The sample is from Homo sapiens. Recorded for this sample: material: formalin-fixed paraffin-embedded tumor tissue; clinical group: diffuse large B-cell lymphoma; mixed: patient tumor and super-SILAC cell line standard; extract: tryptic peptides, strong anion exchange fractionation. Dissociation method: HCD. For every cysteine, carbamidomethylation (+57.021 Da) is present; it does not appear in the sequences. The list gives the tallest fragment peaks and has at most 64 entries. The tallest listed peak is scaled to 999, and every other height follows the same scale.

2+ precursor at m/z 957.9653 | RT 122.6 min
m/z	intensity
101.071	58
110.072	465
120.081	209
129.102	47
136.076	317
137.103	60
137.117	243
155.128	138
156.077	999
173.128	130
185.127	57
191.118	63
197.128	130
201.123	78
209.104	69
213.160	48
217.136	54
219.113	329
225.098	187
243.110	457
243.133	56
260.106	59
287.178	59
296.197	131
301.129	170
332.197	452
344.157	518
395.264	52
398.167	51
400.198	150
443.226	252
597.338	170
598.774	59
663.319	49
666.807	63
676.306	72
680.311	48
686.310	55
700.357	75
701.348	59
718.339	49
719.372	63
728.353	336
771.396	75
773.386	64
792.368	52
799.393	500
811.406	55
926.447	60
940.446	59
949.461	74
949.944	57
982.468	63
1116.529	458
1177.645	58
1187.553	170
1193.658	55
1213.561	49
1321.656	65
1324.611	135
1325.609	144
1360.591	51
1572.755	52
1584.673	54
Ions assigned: 156.077 is y1 +H, 243.110 is y2 +S, 344.157 is y3 +T, 443.226 is y4 +V, 719.372 is y6 +YL, 1116.529 is y10, 792.368 is y14++, 219.113 is b2 +AF, 332.197 is b3 +L, 728.353 is b6 +MQH, 799.393 is b7 +A, 598.774 is b11++, 680.311 is b12++ +Y, 225.098 is y2-H2O, 718.339 is y13-NH3++, 191.118 is a2, 700.357 is a6, 771.396 is a7, 173.128 is int(VT-CO), 201.123 is int(VT), 209.104 is int(HA), 213.160 is int(LV), 260.106 is int(MQ), 398.167 is int(PAND), 101.071 is imm Q, 110.072 is imm H, 120.081 is imm F, 136.076 is imm Y
Sequence: AFLMQHAPANDYLVTSH
Estimated confidence: 0.99
Mass error: +3.5 ppm | Intensity explained: 68% | Cleavages seen: 10 of 16 | Order taken from the database: A1-F2, M4-H6, P8-D11